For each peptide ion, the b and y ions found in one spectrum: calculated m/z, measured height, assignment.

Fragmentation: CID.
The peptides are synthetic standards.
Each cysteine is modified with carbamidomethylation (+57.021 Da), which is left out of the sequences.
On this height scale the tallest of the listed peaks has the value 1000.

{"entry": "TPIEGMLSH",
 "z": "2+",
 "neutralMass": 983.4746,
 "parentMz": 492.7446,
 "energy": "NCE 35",
 "mz_values": [156.077,199.108,243.109,244.120,312.192,337.152,356.193,393.694,441.234,442.221,487.233,544.255,629.296,673.297,742.380,786.381,829.412,883.434],
 "intensity_values": [263,145,211,39,224,26,105,316,368,1000,66,763,53,566,92,382,145,26],
 "ann": ["y1","b2","y2","y4^2","b3","y6^2","y3","y7^2","b4","y8^2","y4","y5","b6","y6","b7","y7","b8","y8"]}

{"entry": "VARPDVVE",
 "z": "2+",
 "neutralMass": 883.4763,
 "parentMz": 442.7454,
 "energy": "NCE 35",
 "mz_values": [148.060,247.129,319.685,327.214,346.197,369.219,393.211,424.267,539.294,558.277,638.362,714.378,737.430],
 "intensity_values": [330,150,20,100,10,380,10,70,20,80,350,20,1000],
 "ann": ["y1","y2","b6^2","b3","y3","b7^2","y7^2","b4","b5","y5","b6","y6","b7"]}

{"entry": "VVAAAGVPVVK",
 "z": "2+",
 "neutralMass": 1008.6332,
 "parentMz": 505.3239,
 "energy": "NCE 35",
 "mz_values": [199.144,246.181,270.181,271.189,335.218,341.218,370.737,406.255,412.255,442.302,455.790,469.277,541.371,568.345,598.392,665.398,669.429,740.466,764.466,811.504,863.535],
 "intensity_values": [250,10,160,20,10,230,20,170,530,460,40,140,140,360,1000,10,500,250,20,890,90],
 "ann": ["b2","y2","b3","y5^2","y7^2","b4","y8^2","y9^2","b5","y4","y10^2","b6","y5","b7","y6","b8","y7","y8","b9","y9","b10"]}

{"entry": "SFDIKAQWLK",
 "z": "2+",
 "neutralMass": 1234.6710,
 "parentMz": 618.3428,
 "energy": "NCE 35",
 "mz_values": [235.108,260.197,350.135,387.237,443.779,446.276,463.219,488.748,501.293,545.290,574.335,591.314,645.372,662.351,773.467,790.409,886.551,976.489,1001.578,1089.573],
 "intensity_values": [200,70,980,90,430,190,140,30,700,30,290,80,970,120,1000,150,450,210,420,310],
 "ann": ["b2","y2","b3","y6^2","y7^2","y3","b4","b8^2","y8^2","b9^2","y4","b5","y5","b6","y6","b7","y7","b8","y8","b9"]}

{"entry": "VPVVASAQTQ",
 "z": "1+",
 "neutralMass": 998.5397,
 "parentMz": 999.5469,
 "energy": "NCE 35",
 "mz_values": [296.197,376.183,395.265,466.302,534.252,553.334,605.289,624.372,704.357,752.430,803.426,853.478,900.479],
 "intensity_values": [50,20,60,200,40,60,130,260,230,1000,40,500,80],
 "ann": ["b3","y3","b4","b5","y5","b6","y6","b7","y7","b8","y8","b9","y9"]}

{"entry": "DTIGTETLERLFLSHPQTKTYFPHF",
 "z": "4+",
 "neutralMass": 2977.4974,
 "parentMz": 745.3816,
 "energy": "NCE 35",
 "mz_values": [633.319,688.856,716.706,788.914,801.907,831.409,938.480,939.472],
 "intensity_values": [200,100,300,500,200,1000,100,100],
 "ann": ["y10^2","b12^2","y17^3","b14^2","y13^2","b8","b24^3","y7"]}

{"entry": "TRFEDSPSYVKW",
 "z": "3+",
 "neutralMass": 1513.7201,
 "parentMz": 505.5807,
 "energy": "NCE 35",
 "mz_values": [205.097,258.156,298.166,325.151,333.192,368.667,390.208,417.193,432.261,433.724,460.709,534.267,542.241,591.775,595.324,629.293,649.294,655.822,682.356,736.326,779.409,920.411,1182.543],
 "intensity_values": [73,21,42,21,167,302,1000,115,156,115,177,52,115,208,146,10,250,125,135,646,94,10,31],
 "ann": ["y1","b2","y4^2","b5^2","y2","b6^2","y6^2","b7^2","y3","y7^2","b8^2","b4","b9^2","b10^2","y4","y10^2","b5","b11^2","y5","b6","y6","b8","b10"]}

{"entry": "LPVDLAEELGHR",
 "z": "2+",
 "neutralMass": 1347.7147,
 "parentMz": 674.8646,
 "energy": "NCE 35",
 "mz_values": [211.144,310.213,312.178,369.199,370.688,425.239,462.749,482.283,520.262,538.324,569.796,587.809,609.361,611.326,618.323,738.403,740.369,811.406,867.446,924.490,980.530,1037.551,1039.517,1138.585,1174.610,1235.638],
 "intensity_values": [50,70,250,260,50,340,50,270,180,170,220,20,230,310,1000,70,430,800,160,330,90,40,490,270,130,20],
 "ann": ["b2","b3","y2","y3","y6^2","b4","y8^2","y4","y9^2","b5","y10^2","b11^2","b6","y5","y11^2","b7","y6","y7","b8","y8","b9","b10","y9","y10","b11","y11"]}

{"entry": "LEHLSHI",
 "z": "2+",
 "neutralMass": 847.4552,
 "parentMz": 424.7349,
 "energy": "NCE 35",
 "mz_values": [132.102,235.142,243.134,247.142,269.161,303.672,356.193,359.188,368.193,380.193,469.277,493.277,580.309,606.336,717.368,735.378],
 "intensity_values": [30,10,130,20,50,1000,100,400,400,110,140,60,30,350,120,60],
 "ann": ["y1","y4^2","b2","b4^2","y2","y5^2","y3","b6^2","y6^2","b3","y4","b4","b5","y5","b6","y6"]}

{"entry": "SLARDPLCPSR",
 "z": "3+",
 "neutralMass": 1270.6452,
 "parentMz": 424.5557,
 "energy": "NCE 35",
 "mz_values": [180.106,201.123,260.121,272.160,320.674,359.204,365.189,377.216,457.232,500.753,519.234,536.272,543.289,592.814,640.341,753.425,913.456],
 "intensity_values": [20,130,110,20,20,370,40,200,320,50,330,1000,30,20,30,70,10],
 "ann": ["y3^2","b2","y4^2","b3","b6^2","y3","y6^2","b7^2","b8^2","y8^2","y4","y9^2","b5","y10^2","b6","b7","b8"]}